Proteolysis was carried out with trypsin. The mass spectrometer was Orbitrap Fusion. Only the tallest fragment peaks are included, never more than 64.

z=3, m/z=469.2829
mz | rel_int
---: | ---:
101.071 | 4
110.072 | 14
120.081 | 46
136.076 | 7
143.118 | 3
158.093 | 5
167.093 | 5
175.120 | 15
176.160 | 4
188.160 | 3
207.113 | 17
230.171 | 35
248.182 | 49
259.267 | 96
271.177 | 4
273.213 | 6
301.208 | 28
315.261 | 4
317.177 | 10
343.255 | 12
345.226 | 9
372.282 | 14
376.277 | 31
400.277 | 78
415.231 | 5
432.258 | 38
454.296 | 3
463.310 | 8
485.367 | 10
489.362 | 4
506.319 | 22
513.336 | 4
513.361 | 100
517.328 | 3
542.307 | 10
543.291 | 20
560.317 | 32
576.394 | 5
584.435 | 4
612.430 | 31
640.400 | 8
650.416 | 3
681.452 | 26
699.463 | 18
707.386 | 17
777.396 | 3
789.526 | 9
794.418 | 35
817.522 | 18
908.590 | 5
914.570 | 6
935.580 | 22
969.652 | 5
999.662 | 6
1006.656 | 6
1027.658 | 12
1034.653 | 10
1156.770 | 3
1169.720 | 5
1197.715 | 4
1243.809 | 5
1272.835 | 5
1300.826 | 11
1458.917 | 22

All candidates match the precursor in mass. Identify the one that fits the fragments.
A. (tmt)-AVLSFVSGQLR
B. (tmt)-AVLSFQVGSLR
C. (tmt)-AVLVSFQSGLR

Option C: (tmt)-AVLVSFQSGLR.

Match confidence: secure, 99%
Fragment assignments:
b3	513.36
b2	400.28
Imm-F	120.08
y4	432.26
tag ion	230.17
y7	794.42
y5	560.32
b4	612.43
b1	301.21
b5-H2O	681.45
y5-NH3	543.29
b5	699.46
y6	707.39
y1	175.12
a2	372.28
y5-H2O	542.31
a3	485.37
y3	345.23
a1	273.21
y4-NH3	415.23
y1-NH3	158.09
a4	584.44
y2-NH3	271.18
Imm-Q	101.07
y7-NH3	777.40